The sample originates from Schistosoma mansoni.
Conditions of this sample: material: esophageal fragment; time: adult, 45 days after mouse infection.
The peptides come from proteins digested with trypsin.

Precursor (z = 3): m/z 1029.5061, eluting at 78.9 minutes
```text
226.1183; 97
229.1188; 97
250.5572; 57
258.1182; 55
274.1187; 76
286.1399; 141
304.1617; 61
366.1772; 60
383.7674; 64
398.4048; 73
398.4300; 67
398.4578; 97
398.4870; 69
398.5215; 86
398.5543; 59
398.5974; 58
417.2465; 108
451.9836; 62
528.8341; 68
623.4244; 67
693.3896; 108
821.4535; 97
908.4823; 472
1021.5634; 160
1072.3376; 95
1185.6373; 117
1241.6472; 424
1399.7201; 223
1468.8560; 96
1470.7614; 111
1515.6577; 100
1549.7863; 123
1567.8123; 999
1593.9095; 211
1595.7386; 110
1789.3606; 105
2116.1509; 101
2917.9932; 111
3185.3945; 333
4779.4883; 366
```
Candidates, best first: {"VEGVADGSALLSWSM(+15.99)PAGTGYISQYIIER": 0.90}
PTMs: oxidation on M15
Elemental formula: C137H212N34O45S
Theoretical neutral mass: 3085.5067 Da
Error: -3.3 ppm
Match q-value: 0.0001
Identified fragments: y_14+ at 1567.8123 | y_7+ at 908.4823 | y_10+ at 1241.6472 | y_12+ at 1399.7201 | y_8+ at 1021.5634 | b_3+ at 286.1399 | y_14-H2O+ at 1549.7863 | y_13+ at 1470.7614 | y_3+ at 417.2465 | y_5+ at 693.3896 | b_2+ at 229.1188 | y_6+ at 821.4535 | internal PAG at 226.1183 | internal SW at 274.1187 | y_2+ at 304.1617